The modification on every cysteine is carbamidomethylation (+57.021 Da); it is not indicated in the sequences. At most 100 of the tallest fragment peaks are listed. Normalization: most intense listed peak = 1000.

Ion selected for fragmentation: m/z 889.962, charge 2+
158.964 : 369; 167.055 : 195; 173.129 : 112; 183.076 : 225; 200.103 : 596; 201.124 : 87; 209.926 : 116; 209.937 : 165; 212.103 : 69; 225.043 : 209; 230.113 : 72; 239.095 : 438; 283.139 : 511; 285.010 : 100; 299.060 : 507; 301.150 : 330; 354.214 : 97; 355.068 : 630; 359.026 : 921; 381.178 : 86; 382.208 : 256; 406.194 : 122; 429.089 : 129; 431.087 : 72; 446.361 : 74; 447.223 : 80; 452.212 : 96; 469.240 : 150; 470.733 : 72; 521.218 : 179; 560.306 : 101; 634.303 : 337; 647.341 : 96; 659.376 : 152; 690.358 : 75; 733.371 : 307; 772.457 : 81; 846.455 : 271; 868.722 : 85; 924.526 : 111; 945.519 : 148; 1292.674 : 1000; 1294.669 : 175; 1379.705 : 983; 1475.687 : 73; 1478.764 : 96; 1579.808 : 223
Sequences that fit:
1. AQTVSPSYVIVIDDGSK (high)
Elemental formula: C78H127N19O28
Explained intensity: 57%
Bonds covered: 10 of 16
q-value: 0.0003
From protein: Glycosyltransferase 2-like domain-containing protein (NVIE_008700, A0A060HPF0)
Position in protein: 26-42
Peaks accounted for:
173.129  internal-TV-CO
183.076  b_2-NH3+
200.103  b_2+
201.124  internal-TV
212.103  internal-QT-H2O
230.113  internal-QT
283.139  b_3-H2O+
301.150  b_3+
382.208  b_4-H2O+
406.194  y_4+
447.223  internal-PSYV
469.240  b_5-H2O+
521.218  y_5+
560.306  internal-PSYVI
634.303  y_6+
659.376  internal-PSYVIV
690.358  y_13++
733.371  y_7+
846.455  y_8+
945.519  y_9+
1292.674  y_12+
1379.705  y_13+
1478.764  y_14+
1579.808  y_15+

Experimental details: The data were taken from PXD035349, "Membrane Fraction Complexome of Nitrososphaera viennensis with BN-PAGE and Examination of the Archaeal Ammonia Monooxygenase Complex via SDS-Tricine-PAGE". The material is from Nitrososphaera viennensis EN76. Sample details: strain: EN76; material: membrane fraction; medium: freshwater medium with ammonium chloride and pyruvate; setting: continuous bioreactor culture; extract: n-dodecyl-beta-D-maltoside solubilised membrane proteins, gel bands. Protein cleavage by trypsin. Tandem mass spectra were obtained on Q Exactive HF. The software merged each recognised isotope cluster into one peak at charge 1.